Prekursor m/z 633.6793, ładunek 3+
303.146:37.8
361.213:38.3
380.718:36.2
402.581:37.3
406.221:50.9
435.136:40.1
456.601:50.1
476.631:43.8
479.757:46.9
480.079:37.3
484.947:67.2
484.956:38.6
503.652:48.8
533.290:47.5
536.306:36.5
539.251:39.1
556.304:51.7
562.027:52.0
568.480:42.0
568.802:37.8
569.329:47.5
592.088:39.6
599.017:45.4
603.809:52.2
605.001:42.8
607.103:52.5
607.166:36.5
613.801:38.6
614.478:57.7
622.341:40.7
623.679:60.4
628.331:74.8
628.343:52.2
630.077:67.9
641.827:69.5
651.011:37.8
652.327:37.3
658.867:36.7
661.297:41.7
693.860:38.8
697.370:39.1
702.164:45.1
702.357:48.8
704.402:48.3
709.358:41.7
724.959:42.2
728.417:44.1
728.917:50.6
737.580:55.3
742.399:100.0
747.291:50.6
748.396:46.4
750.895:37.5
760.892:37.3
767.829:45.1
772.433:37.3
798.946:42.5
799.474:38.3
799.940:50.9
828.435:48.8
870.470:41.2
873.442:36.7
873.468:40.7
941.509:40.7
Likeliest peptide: SGIVRNNSLWDKLIFH 0.90
Molecular formula: C87H135N25O23
Mass error: -0.1 ppm
Explained intensity: 17%
Backbone bonds with an ion: 6 of 15
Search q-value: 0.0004
Protein match: Long-chain-fatty-acid--CoA ligase 1 (Acsl1, P41216)
Residues: 404-419
Measured neutral mass: 1898.016 Da
Labelled peaks: 303.15 [y2] | 772.43 [y6] | 479.76 [y7++] | 536.31 [y8++] | 693.86 [y11++] | 828.44 [b8] | 941.51 [b9] | 742.40 [b13++] | 798.95 [b14++] | 628.33 [y10-NH3++]

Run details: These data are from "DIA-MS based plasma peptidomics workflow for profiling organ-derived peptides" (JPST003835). The sample was prepared from Mus musculus. The sample: material: liver; extract: endogenous peptide extract. The workflow contained no protease digestion step. Mass spectrometer: timsTOF HT.